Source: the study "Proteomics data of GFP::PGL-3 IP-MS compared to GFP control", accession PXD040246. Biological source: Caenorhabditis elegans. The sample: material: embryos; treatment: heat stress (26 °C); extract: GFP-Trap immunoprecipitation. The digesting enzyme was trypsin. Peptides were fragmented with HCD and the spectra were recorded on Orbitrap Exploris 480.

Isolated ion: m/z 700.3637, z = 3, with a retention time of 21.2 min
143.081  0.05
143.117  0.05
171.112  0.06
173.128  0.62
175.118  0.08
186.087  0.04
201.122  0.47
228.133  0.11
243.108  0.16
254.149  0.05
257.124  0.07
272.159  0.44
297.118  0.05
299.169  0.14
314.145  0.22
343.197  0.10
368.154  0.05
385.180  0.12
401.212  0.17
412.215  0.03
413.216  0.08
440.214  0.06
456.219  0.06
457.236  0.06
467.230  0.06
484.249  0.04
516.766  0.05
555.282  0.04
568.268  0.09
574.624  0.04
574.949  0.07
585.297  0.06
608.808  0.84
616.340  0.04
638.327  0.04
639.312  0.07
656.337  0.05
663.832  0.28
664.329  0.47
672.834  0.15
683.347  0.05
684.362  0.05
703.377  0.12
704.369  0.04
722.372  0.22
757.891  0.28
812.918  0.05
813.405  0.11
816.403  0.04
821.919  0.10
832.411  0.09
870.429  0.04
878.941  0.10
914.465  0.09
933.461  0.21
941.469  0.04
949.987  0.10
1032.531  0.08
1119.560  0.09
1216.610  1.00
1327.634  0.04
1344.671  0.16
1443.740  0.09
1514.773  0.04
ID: SLAANQAVQPSVTESSKPER (very strong, 99%)
Molecular formula: C87H147N27O33
Monoisotopic mass: 2098.0655 Da
Precursor error: +1.8 ppm
Source protein: Mitotic checkpoint serine/threonine-protein kinase bub-1 (bub-1, Q21776)
Protein positions: 573-592
Interpreted peaks:
- 175.12: y1
- 401.21: y3
- 616.34: y5
- 703.38: y6
- 832.41: y7
- 933.46: y8
- 467.23: y8^2+
- 1032.53: y9
- 516.77: y9^2+
- 1119.56: y10
- 1216.61: y11
- 608.81: y11^2+
- 1344.67: y12
- 672.83: y12^2+
- 1443.74: y13
- 722.37: y13^2+
- 1514.77: y14
- 757.89: y14^2+
- 821.92: y15^2+
- 878.94: y16^2+
- 914.47: y17^2+
- 949.99: y18^2+
- 201.12: b2
- 272.16: b3
- 343.20: b4
- 457.24: b5
- 585.30: b6
- 656.34: b7
- 1327.63: y12-NH3
- 663.83: y12-H2O^2+
- 664.33: y12-NH3^2+
- 812.92: y15-H2O^2+
- 813.41: y15-NH3^2+
- 870.43: y16-NH3^2+
- 941.47: y18-NH3^2+
- 254.15: b3-H2O
- 440.21: b5-NH3
- 568.27: b6-NH3
- 638.33: b7-H2O
- 639.31: b7-NH3
- 173.13: a2
- 143.08: internal AA
- 143.12: internal AV-CO
- 171.11: internal AV
- 186.09: internal AN
- 228.13: internal VQ
- 243.11: internal NQ
- 257.12: internal AAN
- 299.17: internal QAV
- 314.15: internal ANQ
- 385.18: internal AANQ
- 412.22: internal VQPS
- 413.22: internal NQAV